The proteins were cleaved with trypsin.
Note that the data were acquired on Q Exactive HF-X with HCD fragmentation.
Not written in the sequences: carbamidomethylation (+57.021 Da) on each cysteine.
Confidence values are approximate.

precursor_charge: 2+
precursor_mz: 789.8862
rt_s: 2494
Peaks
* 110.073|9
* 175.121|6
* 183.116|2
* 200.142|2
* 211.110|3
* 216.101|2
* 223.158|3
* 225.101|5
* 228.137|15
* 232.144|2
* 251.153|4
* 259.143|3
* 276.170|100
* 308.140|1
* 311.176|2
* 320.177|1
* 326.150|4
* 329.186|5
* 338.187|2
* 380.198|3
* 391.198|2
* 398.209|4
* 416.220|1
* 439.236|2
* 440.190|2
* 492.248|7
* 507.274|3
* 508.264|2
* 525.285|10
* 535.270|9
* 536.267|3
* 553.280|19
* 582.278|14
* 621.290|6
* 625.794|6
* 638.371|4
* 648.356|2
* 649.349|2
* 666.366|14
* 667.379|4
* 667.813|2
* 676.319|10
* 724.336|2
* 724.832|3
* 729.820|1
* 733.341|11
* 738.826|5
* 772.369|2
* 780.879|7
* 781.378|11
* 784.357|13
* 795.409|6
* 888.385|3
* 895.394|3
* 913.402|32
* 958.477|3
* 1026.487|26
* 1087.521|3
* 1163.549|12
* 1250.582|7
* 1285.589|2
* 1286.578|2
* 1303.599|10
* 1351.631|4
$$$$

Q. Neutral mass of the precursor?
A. It is 1577.758 Da, since (m/z − 1.00728) × 2 gives that value.

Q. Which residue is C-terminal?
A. Arginine, symbol R.

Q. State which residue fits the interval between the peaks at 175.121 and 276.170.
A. The interval measures 101.049 and matches threonine (T), residue mass 101.048.

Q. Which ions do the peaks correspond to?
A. 276.170 -> y2; 913.402 -> y7; 1026.487 -> y8; 553.280 -> b5; 228.137 -> b2; 582.278 -> y9++; 666.366 -> b6; 784.357 -> y6; 1163.549 -> y9; 733.341 -> y12++; 781.378 -> prec-NH3++; 525.285 -> a5; 1303.599 -> b11; 676.319 -> y11++; 535.270 -> b5-H2O; 110.073 -> immonium H; 492.248 -> y4; 780.879 -> prec-H2O++; 1250.582 -> y10; 795.409 -> b7; 175.121 -> y1; 625.794 -> y10++; 621.290 -> y5; 329.186 -> b3; 225.101 -> internal-SH; 1351.631 -> y11; 638.371 -> a6; 326.150 -> internal-TSH; 251.153 -> internal-HI; 398.209 -> b7++; 724.832 -> y12-NH3++; 895.394 -> y7-H2O; 958.477 -> b8; 380.198 -> internal-HIE; 223.158 -> internal-HI-CO; 1087.521 -> b9; 211.110 -> b2-NH3; 259.143 -> y2-NH3; 216.101 -> internal-NT; 311.176 -> b3-H2O; 338.187 -> internal-SHI; 391.198 -> y3; 439.236 -> internal-TSHI; 1286.578 -> b11-NH3; 724.336 -> y12-H2O++; 200.142 -> a2; 648.356 -> b6-H2O; 1285.589 -> b11-H2O; 308.140 -> internal-TSH-H2O; 416.220 -> b4; 320.177 -> internal-SHI-H2O

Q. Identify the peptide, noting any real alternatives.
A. INTSHIEYETDTR
Estimated confidence: secure

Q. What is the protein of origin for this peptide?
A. Elongation factor Tu (tuf, A0AAW9K5J9, Carnobacterium maltaromaticum), residues 63 to 75.

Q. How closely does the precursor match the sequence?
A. A theoretical m/z of 789.8734 puts the error at +16.3 ppm.